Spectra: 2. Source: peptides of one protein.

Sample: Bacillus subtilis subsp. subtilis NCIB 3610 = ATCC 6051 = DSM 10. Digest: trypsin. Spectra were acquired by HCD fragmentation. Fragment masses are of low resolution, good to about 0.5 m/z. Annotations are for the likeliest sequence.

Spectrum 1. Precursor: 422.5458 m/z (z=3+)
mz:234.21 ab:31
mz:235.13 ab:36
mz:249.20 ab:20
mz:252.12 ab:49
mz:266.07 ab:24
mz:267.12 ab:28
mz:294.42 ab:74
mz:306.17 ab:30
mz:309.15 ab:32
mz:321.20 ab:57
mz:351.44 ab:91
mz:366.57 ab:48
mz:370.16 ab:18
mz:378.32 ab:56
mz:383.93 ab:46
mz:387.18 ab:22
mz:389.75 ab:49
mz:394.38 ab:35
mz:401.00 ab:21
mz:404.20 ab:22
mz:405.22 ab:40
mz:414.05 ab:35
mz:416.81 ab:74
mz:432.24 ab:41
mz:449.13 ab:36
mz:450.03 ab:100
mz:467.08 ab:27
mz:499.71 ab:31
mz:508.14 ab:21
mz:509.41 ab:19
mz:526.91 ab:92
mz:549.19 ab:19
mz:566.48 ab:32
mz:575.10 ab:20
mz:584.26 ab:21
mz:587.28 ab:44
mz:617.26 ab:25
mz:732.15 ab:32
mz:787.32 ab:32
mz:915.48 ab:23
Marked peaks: 450.03 y4 | 526.91 y9++ | 294.42 y5++ | 416.81 precursor-H2O+++ | 321.20 y3 | 389.75 y10+++ | 587.28 y5 | 394.38 y7++ | 787.32 y7 | 566.48 b5 | 234.21 y2 | 306.17 y8+++ | 915.48 y8 | 508.14 b9-H2O++ or b9-NH3++ | 584.26 y10++
What it could be:
1) VNHQSLHESSK (prob. 99%)

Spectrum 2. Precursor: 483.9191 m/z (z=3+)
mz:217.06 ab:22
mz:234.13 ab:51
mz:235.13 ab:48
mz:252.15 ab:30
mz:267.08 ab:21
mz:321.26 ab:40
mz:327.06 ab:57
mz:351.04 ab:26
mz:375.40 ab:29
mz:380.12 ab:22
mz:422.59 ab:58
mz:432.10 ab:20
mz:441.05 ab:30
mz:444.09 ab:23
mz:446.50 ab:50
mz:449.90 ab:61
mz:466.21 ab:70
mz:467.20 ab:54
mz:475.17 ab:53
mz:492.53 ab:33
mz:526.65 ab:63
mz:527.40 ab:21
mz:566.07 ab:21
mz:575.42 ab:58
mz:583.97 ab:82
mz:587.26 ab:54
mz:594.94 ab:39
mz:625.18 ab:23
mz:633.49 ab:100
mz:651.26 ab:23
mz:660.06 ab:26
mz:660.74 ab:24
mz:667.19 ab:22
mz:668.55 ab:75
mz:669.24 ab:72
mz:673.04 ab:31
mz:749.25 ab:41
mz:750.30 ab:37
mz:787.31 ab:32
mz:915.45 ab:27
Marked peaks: 633.49 y11++ | 583.97 y10++ | 669.24 y12++ | 526.65 y9++ | 422.59 y11+++ | 587.26 y5 | 234.13 y2 | 446.50 y12+++ | 321.26 y3 | 787.31 y7 | 915.45 y8 | 351.04 y6++ | 380.12 b4-H2O | 217.06 y2-NH3 | 267.08 b3-NH3 | 432.10 b8++ or y4-H2O
What it could be:
1) LAVNHQSLHESSK (prob. 99%)

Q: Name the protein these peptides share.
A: Uncharacterized protein YxbC (yxbC, P46327).

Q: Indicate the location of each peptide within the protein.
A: LAVNHQSLHESSK (265-277), VNHQSLHESSK (267-277).

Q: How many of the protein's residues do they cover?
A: 4% coverage, from 13 of 330 residues.